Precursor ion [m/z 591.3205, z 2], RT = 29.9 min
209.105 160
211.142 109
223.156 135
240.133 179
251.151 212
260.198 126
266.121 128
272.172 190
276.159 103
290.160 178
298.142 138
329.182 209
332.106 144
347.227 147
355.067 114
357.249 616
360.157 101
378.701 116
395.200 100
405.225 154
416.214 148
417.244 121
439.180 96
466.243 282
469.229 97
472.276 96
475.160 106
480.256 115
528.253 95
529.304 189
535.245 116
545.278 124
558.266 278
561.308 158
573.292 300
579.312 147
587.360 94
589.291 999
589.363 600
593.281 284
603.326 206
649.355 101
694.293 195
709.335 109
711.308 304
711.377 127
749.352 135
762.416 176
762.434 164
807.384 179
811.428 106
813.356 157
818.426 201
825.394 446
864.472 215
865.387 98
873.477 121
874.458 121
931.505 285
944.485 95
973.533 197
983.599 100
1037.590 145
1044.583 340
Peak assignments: 357.249 is y3+; 825.394 is b8+; 1044.583 is y10+; 466.243 is b5+; 329.182 is internal-AVSA; 603.326 is y5+; 973.533 is y9+; 807.384 is b8-H2O+; 290.160 is b3-H2O+; 209.105 is b2+; 561.308 is b6-H2O+; 260.198 is y2+; 874.458 is y8+; 360.157 is internal-IMD; 395.200 is b4+; 472.276 is y4+
ID: HAVSAIMDPIK - almost certain
Modifications: none; Elemental formula: C52H88N14O15S; Monoisotopic mass: 1180.6274 Da; Mass error: -0.8 ppm; Intensity explained: 29%; Bond coverage: 9 of 10; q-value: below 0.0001; Neutral mass: 1180.626 Da; Residues whose order the peaks leave open: I10-K11

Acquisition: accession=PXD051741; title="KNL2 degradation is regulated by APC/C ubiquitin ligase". The sample was taken from Arabidopsis thaliana. The sample: extract: IgG bead affinity purification, in-gel tryptic digest. Protease for the digest: trypsin. Measured on maXis.